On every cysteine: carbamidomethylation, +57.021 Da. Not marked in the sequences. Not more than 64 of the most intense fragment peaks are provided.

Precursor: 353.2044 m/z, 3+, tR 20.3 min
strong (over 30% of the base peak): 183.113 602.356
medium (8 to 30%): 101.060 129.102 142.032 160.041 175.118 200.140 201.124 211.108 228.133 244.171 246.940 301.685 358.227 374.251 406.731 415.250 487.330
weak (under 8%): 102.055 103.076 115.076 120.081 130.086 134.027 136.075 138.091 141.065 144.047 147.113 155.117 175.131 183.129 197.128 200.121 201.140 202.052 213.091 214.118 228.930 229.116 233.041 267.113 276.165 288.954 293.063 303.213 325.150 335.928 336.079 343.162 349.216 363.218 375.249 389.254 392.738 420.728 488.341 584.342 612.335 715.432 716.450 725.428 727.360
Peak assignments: 175.118 [y1 +R], 303.213 [y2 +K], 374.251 [y3 +A], 487.330 [y4 +I], 244.171 [y4(2+)], 602.356 [y5 +D], 301.685 [y5(2+)], 715.432 [y6 +L], 358.227 [y6(2+)], 415.250 [y7(2+) +N], 229.116 [b2 +EV], 343.162 [b3 +N], 584.342 [y5-18], 349.216 [y6-18(2+)], 406.731 [y7-17(2+)], 211.108 [b2-18], 325.150 [b3-18], 102.055 [a1], 201.124 [a2], 200.140 [internal AK], 214.118 [internal VN], 228.133 [internal NL]
Ranked matches:
- EVNLDIAKR	99%
Mods: none; Error: -1.3 ppm; Bond coverage: 7 of 8; Species: Bacillus subtilis; Measured neutral mass: 1056.591 Da

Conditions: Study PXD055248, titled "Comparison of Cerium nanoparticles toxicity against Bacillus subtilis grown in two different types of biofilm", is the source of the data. Sample source (organism): Bacillus subtilis. Sample conditions: strain: NCIB3610. Enzyme used for proteolysis: trypsin. MS instrument: Q Exactive.